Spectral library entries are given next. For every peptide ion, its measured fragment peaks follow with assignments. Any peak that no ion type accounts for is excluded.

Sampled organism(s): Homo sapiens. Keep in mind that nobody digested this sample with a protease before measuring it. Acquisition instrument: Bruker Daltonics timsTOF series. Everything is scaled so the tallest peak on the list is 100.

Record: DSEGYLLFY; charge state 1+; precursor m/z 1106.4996
(389.127 m/z, 16) b4
(447.251 m/z, 11) internal GYLL
(524.194 m/z, 31) a5
(534.178 m/z, 20) b5-H2O
(552.187 m/z, 50) b5
(555.321 m/z, 7) y4
(637.277 m/z, 35) a6
(647.264 m/z, 41) b6-H2O
(665.273 m/z, 100) b6
(750.360 m/z, 21) a7
(760.346 m/z, 17) b7-H2O
(778.355 m/z, 67) b7
(897.430 m/z, 10) a8
(907.416 m/z, 7) b8-H2O
(925.415 m/z, 17) b8
(1088.482 m/z, 10) parent-H2O
Posterior probability: 0.99

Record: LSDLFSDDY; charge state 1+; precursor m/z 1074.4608
(316.145 m/z, 60) b3
(318.088 m/z, 9) internal SDD
(401.233 m/z, 35) a4
(429.229 m/z, 54) b4
(463.216 m/z, 72) internal SDLF
(465.157 m/z, 39) internal FSDD
(481.149 m/z, 11) y4-H2O
(548.302 m/z, 78) a5
(558.292 m/z, 12) b5-H2O
(576.299 m/z, 77) b5
(628.218 m/z, 25) y5-H2O
(635.340 m/z, 11) a6
(645.316 m/z, 19) b6-H2O
(646.233 m/z, 100) y5
(663.331 m/z, 19) b6
(741.297 m/z, 16) y6-H2O
(759.317 m/z, 46) y6
(778.354 m/z, 64) b7
(856.317 m/z, 11) y7-H2O
(875.361 m/z, 19) b8-H2O
(893.381 m/z, 81) b8
(1056.443 m/z, 37) parent-H2O
Posterior probability: 0.99

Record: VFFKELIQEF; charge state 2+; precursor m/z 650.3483
(277.122 m/z, 11) y2-H2O
(405.176 m/z, 23) y3-H2O
(518.289 m/z, 13) internal FKEL
(522.307 m/z, 11) b4
(633.330 m/z, 17) b5-H2O
(736.431 m/z, 7) a6
(746.420 m/z, 10) b6-H2O
(764.431 m/z, 78) b6
(849.513 m/z, 12) a7
(877.516 m/z, 100) b7
(888.484 m/z, 21) y7-H2O
(906.498 m/z, 18) y7
(988.562 m/z, 14) b8-NH3
(1005.569 m/z, 32) b8
(1006.587 m/z, 9) b8 iso1
(1035.547 m/z, 17) y8-H2O
(1053.555 m/z, 63) y8
(1134.608 m/z, 13) b9
(1183.604 m/z, 7) y9-NH3
(1200.623 m/z, 6) y9
Posterior probability: 0.99

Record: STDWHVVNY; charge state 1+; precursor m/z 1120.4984
(304.110 m/z, 3) b3
(324.141 m/z, 3) internal WH
(336.201 m/z, 4) internal HVV
(423.210 m/z, 4) internal WHV
(599.254 m/z, 23) a5
(627.249 m/z, 67) b5
(631.316 m/z, 16) y5
(698.326 m/z, 19) a6
(708.311 m/z, 6) b6-H2O
(726.316 m/z, 90) b6
(797.389 m/z, 10) a7
(817.389 m/z, 20) y6
(825.385 m/z, 100) b7
(922.394 m/z, 2) b8-NH3
(932.420 m/z, 4) y7
(1102.488 m/z, 7) parent-H2O
(1103.475 m/z, 34) parent-NH3
Posterior probability: 0.99

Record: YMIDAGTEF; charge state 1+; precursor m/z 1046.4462
(267.111 m/z, 24) a2
(277.115 m/z, 16) y2-H2O
(295.107 m/z, 27) b2
(431.187 m/z, 26) internal MIDA
(435.187 m/z, 25) y4-H2O
(523.217 m/z, 59) b4
(594.249 m/z, 49) b5
(621.248 m/z, 64) y6-H2O
(633.265 m/z, 16) b6-H2O
(639.251 m/z, 100) y6
(651.279 m/z, 31) b6
(734.318 m/z, 84) b7-H2O
(752.341 m/z, 91) b7
(863.357 m/z, 69) b8-H2O
(881.377 m/z, 32) b8
(1028.437 m/z, 33) parent-H2O
Posterior probability: 0.99